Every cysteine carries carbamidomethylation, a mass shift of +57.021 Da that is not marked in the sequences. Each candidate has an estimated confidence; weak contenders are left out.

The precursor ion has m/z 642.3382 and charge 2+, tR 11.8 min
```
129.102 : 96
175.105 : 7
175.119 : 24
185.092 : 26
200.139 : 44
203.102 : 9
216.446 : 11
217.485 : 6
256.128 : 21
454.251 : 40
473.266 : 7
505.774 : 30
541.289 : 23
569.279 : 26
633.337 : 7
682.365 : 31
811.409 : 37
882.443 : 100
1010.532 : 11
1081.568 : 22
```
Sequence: TTAKAELDAAHR
Posterior probability: 0.99
Mods: none | Molecular formula: C53H90N18O19 | Precursor mass error: -0.9 ppm | Bond coverage: 8 of 11 | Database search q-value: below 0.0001 | Protein match: FMN dependent NADH:quinone oxidoreductase (azoR, Q0RN11) | Order taken from the database: A9-H11
Peak identities: y(8) = 882.44, int. AK = 200.14, y(4) = 454.25, y(7) = 811.41, y(6) = 682.37, y(9)^2 = 505.77, y(5) = 569.28, b(2)-H2O = 185.09, y(1) = 175.12, y(10)^2 = 541.29, y(10) = 1081.57, b(3)-H2O = 256.13, y(9) = 1010.53, b(2) = 203.10, precursor-H2O^2 = 633.34, a(2) = 175.11, b(5) = 473.27

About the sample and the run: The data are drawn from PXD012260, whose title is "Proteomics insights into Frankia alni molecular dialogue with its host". Derived from Frankia alni ACN14a. Recorded for this sample: strain: ACN14a. Protease: trypsin. Measurements were performed with Q Exactive as the instrument.